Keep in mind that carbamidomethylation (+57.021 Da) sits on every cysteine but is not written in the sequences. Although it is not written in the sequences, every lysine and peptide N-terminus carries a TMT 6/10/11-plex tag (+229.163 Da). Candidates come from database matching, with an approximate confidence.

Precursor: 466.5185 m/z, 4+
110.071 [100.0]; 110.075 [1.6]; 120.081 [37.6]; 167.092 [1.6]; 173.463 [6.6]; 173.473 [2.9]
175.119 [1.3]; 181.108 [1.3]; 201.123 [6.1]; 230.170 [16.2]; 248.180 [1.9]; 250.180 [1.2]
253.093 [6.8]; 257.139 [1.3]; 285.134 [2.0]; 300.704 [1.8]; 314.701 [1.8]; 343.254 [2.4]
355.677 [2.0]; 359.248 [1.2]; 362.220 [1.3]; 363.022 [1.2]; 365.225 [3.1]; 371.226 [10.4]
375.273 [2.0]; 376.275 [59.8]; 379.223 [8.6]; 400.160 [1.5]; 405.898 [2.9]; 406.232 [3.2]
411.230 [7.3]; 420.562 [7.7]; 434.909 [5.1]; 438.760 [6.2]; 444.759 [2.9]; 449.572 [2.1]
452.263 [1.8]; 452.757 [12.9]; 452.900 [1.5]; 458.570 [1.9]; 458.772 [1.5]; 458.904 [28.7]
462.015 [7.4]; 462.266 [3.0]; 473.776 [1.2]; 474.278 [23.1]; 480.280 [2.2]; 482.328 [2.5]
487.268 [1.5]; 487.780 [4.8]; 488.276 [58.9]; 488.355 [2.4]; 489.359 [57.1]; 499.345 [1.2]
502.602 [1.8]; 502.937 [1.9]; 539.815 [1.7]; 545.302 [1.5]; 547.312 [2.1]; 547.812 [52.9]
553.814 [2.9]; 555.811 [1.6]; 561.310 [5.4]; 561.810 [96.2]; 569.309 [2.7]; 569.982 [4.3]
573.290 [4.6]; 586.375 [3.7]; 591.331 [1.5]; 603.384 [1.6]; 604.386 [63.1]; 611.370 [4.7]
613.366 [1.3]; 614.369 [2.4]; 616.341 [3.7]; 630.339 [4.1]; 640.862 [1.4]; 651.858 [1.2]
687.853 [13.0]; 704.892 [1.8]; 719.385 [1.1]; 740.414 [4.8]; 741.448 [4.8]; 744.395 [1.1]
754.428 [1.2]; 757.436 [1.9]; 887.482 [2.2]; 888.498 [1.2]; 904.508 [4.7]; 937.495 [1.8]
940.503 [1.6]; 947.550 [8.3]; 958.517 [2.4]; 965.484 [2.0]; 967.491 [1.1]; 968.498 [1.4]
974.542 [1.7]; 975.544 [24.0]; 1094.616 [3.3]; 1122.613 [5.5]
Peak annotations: immonium H = 110.071, immonium F = 120.081, whole tag = 230.170, b2^2+ = 250.180, internal-HN[Deamidated] = 253.093, internal-FH-CO = 257.139, internal-FH = 285.134, b3^2+ = 314.701, b1 = 343.254, y1-NH3 = 359.248, y4^2+ = 371.226, y1 = 376.275, b4^2+ = 379.223, internal-FHN[Deamidated] = 400.160, b8^3+ = 420.562, y5^2+ = 444.759, b5^2+ = 452.757, b9^3+ = 458.904, precursor-H2O^4+ = 462.015, precursor-NH3^4+ = 462.266, y6^2+ = 480.280, b2-NH3 = 482.328, b6^2+ = 488.276, y2 = 489.359, y7-NH3^2+ = 545.302, y7^2+ = 553.814, b7^2+ = 561.810, y3-H2O = 586.375, y3 = 604.386, b3-NH3 = 611.370, b8^2+ = 630.339, b9^2+ = 687.853, b4-NH3 = 740.414, y4 = 741.448, b10^2+ = 744.395, b4 = 757.436, b5-NH3 = 887.482, b5 = 904.508, a6 = 947.550, b6-NH3 = 958.517, b6 = 975.544, a7 = 1094.616, b7 = 1122.613
Proposed sequence: IREEFAFHN[Deamidated]LK, probability 0.99
Elemental formula: C81[13C]8H137N19[15N]2O22
Calculated monoisotopic mass: 1862.0456 Da
Intensity explained: 77%
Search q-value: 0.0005
Source protein: Putative GTP binding protein (CTHT_0001700, G0RZ49)
Measured neutral mass: 1862.045 Da

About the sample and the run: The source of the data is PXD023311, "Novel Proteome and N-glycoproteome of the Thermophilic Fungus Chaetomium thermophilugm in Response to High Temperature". In terms of species, the sample is from Thermochaetoides thermophila. Conditions of this sample: strain: CGMCC 3.17990; material: mycelium; medium: CCM medium; time: 3 days growth; temperature: 30, 50 and 55 °C mixed in one TMT set; fraction: 4. Proteins were proteolysed with trypsin. Instrument: Q Exactive Plus; fragmentation: HCD.